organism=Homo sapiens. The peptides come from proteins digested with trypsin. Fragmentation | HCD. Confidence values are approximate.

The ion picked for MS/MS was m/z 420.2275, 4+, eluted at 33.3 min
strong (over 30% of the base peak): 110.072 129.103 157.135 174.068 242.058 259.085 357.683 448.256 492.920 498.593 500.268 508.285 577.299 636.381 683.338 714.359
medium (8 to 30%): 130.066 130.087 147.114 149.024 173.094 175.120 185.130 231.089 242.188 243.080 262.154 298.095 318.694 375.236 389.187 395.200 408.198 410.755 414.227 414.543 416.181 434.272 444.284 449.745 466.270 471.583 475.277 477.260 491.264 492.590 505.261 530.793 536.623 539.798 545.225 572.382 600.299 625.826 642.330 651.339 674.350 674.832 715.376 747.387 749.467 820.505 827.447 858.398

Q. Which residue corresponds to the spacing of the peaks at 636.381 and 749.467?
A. Gap of 113.086 observed, consistent with residue mass 113.084 for leucine or isoleucine (L/I).

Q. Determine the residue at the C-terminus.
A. Lysine, K.

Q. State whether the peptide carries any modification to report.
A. Yes, the peptide is modified: oxidation on M13.

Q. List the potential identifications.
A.
- AIKDGDEEALKTM[Oxidation]IK | 99%

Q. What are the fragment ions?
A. y1 (147.114), y4 (508.285), y5 (636.381), y5++ (318.694), y6 (749.467), y6++ (375.236), y7 (820.505), y7++ (410.755), y8++ (475.277), y9++ (539.798), y11++ (625.826), y12++ (683.338), y13++ (747.387), y13+++ (498.593), b2 (185.130), b6 (600.299), b8 (858.398), y1-H2O (129.103), y1-NH3 (130.087), y2-H2O (242.188), y4-CH4SO (444.284), y5-CH4SO (572.382), y8-H2O++ (466.270), y9-H2O++ (530.793), y12-CH4SO++ (651.339), b11-NH3++ (577.299), a2 (157.135), internal-KDGD (416.181)

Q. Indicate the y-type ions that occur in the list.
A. y1, y4, y5, y6, y7, y8, y9, y11, y12 and y13.

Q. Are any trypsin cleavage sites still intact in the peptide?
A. The number of missed sites is 2: after K3 and K11.

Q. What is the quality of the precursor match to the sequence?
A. From the calculated m/z, 420.2236, an error of +9.2 ppm follows.